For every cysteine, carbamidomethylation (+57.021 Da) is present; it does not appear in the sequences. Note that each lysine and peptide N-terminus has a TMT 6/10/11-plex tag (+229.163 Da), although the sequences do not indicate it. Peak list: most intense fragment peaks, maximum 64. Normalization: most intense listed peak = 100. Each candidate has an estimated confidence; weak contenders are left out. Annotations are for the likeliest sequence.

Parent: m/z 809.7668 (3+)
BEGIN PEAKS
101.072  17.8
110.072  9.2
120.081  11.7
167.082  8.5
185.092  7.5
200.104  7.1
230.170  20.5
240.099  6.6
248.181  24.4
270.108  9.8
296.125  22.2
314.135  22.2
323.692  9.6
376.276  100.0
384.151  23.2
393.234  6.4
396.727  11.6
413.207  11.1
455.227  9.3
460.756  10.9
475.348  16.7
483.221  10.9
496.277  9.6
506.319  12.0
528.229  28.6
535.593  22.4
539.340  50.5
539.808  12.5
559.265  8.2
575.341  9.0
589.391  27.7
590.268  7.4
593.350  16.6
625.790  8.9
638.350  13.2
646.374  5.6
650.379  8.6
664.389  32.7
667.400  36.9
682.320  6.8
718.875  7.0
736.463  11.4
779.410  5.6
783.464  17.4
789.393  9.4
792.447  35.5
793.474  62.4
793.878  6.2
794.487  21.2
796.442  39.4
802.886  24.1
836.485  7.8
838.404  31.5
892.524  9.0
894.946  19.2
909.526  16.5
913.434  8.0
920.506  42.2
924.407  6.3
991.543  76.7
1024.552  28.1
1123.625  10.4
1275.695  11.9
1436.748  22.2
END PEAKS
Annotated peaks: 376.276 (y1) | 991.543 (b7) | 539.340 (y2) | 920.506 (b6) | 796.442 (y4) | 667.400 (y3) | 792.447 (b5) | 664.389 (b4) | 528.229 (internal-PSEVD) | 1024.552 (y6) | 1436.748 (y10) | 314.135 (internal-PSE) | 296.125 (internal-PSE-H2O) | 230.170 (tag ion) | 101.072 (Q immonium) | 593.350 (b3) | 909.526 (y5) | 506.319 (b2) | 1123.625 (y7) | 575.341 (b3-H2O) | 650.379 (y3-NH3) | 167.082 (internal-PS-H2O) | 185.092 (internal-PS) | 200.104 (internal-AQ) | 718.875 (y10++) | 393.234 (b1) | 646.374 (b4-H2O) | 779.410 (y4-NH3)
Top hit: YISAQQAPSEVDLEQYK
Confidence in the match: firm
Lower-ranked matches: none found
Modifications: only the fixed ones | Molecular formula: C103[13C]8H173N23[15N]2O35 | Calculated monoisotopic mass: 2426.2735 Da | Precursor mass error: +2.1 ppm | Intensity explained: 57% | Cleavages seen: 14 of 16 | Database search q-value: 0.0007 | Source protein: Sec1 family domain-containing protein 1 (Scfd1, Q62991) | Residues: 456-472 | Species: Rattus norvegicus

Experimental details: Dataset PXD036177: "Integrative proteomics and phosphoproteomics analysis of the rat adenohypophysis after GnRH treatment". organism=Rattus norvegicus. Sample conditions: material: adenohypophysis; multiplexed conditions: negative control and GnRH (gonadorelin) treated. Protease: trypsin. Setup: Q Exactive HF, HCD.